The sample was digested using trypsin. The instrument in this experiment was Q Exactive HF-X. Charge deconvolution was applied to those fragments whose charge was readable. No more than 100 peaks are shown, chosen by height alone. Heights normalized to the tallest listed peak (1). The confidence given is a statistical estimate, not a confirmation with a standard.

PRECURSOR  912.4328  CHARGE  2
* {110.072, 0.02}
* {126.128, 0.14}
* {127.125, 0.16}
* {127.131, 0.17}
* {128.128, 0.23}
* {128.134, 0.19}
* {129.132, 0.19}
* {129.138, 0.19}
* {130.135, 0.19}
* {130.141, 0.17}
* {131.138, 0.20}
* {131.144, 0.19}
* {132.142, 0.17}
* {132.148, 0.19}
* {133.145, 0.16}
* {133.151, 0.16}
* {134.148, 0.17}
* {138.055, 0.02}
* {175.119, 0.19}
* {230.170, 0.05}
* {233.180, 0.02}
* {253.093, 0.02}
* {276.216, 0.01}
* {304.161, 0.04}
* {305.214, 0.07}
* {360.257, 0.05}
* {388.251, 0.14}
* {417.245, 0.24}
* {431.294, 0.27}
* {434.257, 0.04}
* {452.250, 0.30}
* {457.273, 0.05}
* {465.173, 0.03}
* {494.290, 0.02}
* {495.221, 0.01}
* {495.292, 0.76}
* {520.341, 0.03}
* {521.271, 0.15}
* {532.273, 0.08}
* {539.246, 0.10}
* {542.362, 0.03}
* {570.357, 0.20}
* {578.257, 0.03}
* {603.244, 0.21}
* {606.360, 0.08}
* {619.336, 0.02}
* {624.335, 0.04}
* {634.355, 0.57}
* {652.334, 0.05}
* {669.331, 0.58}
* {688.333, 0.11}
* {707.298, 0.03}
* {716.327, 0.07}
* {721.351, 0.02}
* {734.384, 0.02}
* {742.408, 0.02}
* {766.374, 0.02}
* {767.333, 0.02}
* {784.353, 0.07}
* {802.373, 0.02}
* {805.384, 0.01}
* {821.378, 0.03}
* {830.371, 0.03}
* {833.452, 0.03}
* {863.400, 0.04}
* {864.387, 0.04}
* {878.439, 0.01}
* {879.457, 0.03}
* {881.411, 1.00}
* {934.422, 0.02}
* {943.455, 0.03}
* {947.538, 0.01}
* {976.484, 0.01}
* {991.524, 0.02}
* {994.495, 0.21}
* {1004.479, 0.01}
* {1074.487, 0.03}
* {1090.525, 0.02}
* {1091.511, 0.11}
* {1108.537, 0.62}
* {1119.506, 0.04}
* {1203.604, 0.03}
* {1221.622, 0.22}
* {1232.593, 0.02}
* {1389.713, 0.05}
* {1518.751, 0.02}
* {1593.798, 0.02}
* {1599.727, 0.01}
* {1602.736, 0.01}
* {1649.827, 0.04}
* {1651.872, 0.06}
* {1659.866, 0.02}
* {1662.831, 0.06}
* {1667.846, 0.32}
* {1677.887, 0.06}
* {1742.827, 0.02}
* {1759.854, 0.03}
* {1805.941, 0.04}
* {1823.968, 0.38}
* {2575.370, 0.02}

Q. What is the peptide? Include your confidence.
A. [+304.2071]-M[+15.9949]C[+47.9847]INLPDHDLER
Conf.: 90%
Competing matches: none found

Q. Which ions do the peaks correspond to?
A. y7 at 881.411, y9 at 1108.537, y5 at 669.331, b1 at 452.250, y3 at 417.245, reporter ion at 128.128, y10 at 1221.622, b2 at 603.244, y8 at 994.495, reporter ion at 131.138, reporter ion at 131.144, reporter ion at 129.132, reporter ion at 129.138, reporter ion at 130.135, reporter ion at 128.134, reporter ion at 132.148, y1 at 175.119, reporter ion at 130.141, reporter ion at 132.142, reporter ion at 127.131, reporter ion at 134.148, reporter ion at 133.151, reporter ion at 133.145, reporter ion at 127.125, reporter ion at 126.128, a3 at 688.333, y9-NH3 at 1091.511, b2-CH4SO at 539.246, y4 at 532.273, y6 at 784.353, b3 at 716.327, tag ion at 305.214, b3-CH4SO at 652.334, y7-H2O at 863.400, y7-NH3 at 864.387, y2 at 304.161, b5-CH4SO at 879.457, b5 at 943.455, internal PDHDL at 578.257, internal PDHD at 465.173, internal PDHDLE at 707.298, b4 at 830.371, y10-H2O at 1203.604, y9-H2O at 1090.525, Imm-H at 110.072, a4 at 802.373, internal DH at 253.093, b4-CH4SO at 766.374, y6-NH3 at 767.333, y8-H2O at 976.484, internal HDLE at 495.221

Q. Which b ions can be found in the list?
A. b1, b2, b3, b4 and b5.